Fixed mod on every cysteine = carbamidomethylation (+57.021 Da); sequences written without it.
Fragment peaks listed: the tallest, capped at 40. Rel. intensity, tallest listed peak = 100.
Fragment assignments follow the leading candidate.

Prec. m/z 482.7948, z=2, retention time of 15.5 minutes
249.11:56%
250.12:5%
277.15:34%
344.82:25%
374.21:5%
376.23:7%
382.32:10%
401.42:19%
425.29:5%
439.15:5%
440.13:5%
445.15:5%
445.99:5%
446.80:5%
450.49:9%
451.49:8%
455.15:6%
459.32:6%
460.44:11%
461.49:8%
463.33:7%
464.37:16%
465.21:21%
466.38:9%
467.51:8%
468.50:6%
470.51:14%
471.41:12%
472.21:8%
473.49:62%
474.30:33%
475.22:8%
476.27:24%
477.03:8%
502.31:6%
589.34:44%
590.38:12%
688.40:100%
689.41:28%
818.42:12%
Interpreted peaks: a2 (249.11); b2 (277.15); y6²⁺ (344.82); y3 (374.21); b3 (376.23); y7²⁺ (401.42); b4-H2O (445.15); b4 (463.33); parent-H2O²⁺ (473.49); y4 (502.31); y5 (589.34); y5+i (590.38); y6 (688.40); y6+i (689.41); b7 (818.42)
Likeliest peptide: YLVSKQVK
Certainty: high
Lower-ranked matches: none in contention
Calculated monoisotopic mass: 963.5753 Da
Bonds covered: 6 of 7
Precursor neutral mass: 963.575 Da

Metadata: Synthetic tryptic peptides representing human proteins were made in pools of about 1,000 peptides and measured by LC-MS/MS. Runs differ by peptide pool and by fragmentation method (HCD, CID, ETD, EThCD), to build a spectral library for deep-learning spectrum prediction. Sample conditions: run type: standard; material: synthetic tryptic peptide pool. The mass spectrometer used was Orbitrap Fusion ETD, with CID as the fragmentation method. The fragment scans are low resolution (about ±0.5 m/z). No biological sample was used; the peptides were synthesised.